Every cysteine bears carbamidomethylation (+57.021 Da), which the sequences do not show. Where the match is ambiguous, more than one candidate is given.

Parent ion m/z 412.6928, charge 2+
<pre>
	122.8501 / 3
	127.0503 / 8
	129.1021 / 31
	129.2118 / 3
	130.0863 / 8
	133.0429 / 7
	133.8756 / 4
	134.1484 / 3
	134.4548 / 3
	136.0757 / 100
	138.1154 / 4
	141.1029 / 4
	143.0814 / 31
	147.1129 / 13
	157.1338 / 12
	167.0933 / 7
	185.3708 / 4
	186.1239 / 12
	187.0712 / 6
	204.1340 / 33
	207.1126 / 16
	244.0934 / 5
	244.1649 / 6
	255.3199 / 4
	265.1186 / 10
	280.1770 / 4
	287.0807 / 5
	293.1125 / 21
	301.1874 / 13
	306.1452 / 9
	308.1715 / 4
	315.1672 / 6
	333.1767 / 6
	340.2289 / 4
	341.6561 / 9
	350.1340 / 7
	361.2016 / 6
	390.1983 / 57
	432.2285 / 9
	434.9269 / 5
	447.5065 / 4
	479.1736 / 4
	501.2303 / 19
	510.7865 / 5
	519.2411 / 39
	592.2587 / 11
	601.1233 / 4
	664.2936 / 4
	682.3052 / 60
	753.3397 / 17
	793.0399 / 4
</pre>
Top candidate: AAYEGEGK, 0.99
PTMs: none
Molecular formula: C35H53N9O14
Precursor mass error: -0.2 ppm
Backbone bonds with an ion: 7 of 7
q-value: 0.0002
Organism: Trichoplusia ni
Residues whose order the peaks leave open: none
Peak assignments:
147.1129: y1
204.1340: y2
333.1767: y3
390.1983: y4
519.2411: y5
682.3052: y6
341.6561: y6 2+
753.3397: y7
143.0814: b2
306.1452: b3
129.1021: y1-H2O
130.0863: y1-NH3
186.1239: y2-H2O
315.1672: y3-H2O
501.2303: y5-H2O
664.2936: y6-H2O
187.0712: int EG
244.0934: int GEG
265.1186: int YE-CO
293.1125: int YE
350.1340: int YEG
479.1736: int YEGE
136.0757: immonium Y

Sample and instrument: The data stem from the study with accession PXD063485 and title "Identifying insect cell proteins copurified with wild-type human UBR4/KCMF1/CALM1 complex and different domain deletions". Source species: Trichoplusia ni. Recorded for this sample: strain: High Five cells; material: purified recombinant human UBR4/KCMF1/CALM1 complex with copurified insect proteins; extract: HisTrap affinity and size-exclusion purification. The protein sample was treated with trypsin for digestion. Instrument: Orbitrap Exploris 480 (fragmentation by HCD).